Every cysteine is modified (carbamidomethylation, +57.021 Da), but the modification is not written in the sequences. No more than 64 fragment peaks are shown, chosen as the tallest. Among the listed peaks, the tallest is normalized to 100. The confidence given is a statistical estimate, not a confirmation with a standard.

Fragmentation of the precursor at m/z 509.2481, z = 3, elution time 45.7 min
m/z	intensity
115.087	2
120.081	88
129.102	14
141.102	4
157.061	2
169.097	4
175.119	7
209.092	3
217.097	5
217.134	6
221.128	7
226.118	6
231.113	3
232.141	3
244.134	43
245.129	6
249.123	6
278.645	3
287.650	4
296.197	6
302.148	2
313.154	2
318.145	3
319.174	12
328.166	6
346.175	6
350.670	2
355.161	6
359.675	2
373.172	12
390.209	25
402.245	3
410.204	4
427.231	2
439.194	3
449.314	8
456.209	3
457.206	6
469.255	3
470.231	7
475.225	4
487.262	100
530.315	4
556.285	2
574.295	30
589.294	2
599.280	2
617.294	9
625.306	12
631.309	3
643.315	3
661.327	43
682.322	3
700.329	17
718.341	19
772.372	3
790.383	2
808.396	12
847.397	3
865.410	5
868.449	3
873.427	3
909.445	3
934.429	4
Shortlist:
1. DKEPFTFSSPASGR (confidence 99%)
Modified residues: none | Precursor mass error: +1.0 ppm | Explained intensity: 83% | From protein: Transcription initiation factor TFIID subunit 2 (TAF2, Q6P1X5)
Explained peaks: 175.119 = y1; 232.141 = y2; 319.174 = y3; 390.209 = y4; 487.262 = y5; 244.134 = y5²⁺; 574.295 = y6; 287.650 = y6²⁺; 661.327 = y7; 808.396 = y8; 909.445 = y9; 373.172 = b3; 617.294 = b5; 718.341 = b6; 359.675 = b6²⁺; 865.410 = b7; 302.148 = y3-NH3; 469.255 = y5-H2O; 556.285 = y6-H2O; 278.645 = y6-H2O²⁺; 643.315 = y7-H2O; 790.383 = y8-H2O; 226.118 = b2-H2O; 355.161 = b3-H2O; 599.280 = b5-H2O; 700.329 = b6-H2O; 350.670 = b6-H2O²⁺; 847.397 = b7-H2O; 934.429 = b8-H2O; 141.102 = internal-PA-CO; 169.097 = internal-PA; 217.134 = internal-PF-CO; 221.128 = internal-FT-CO; 231.113 = internal-FT-H2O; 245.129 = internal-PF; 249.123 = internal-FT; 313.154 = internal-PASG; 328.166 = internal-PFT-H2O; 346.175 = internal-PFT; 120.081 = imm. F

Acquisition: The sample analysed here came from Homo sapiens. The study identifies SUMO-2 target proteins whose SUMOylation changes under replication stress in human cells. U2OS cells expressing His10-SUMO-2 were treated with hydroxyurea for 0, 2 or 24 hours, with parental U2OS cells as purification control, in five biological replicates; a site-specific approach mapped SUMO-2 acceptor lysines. Experimental condition: strain: U2OS; treatment: hydroxyurea; time: 24 h; extract: His10-SUMO-2 conjugate purification (denaturing). For digestion, trypsin was used. Fragmentation | HCD.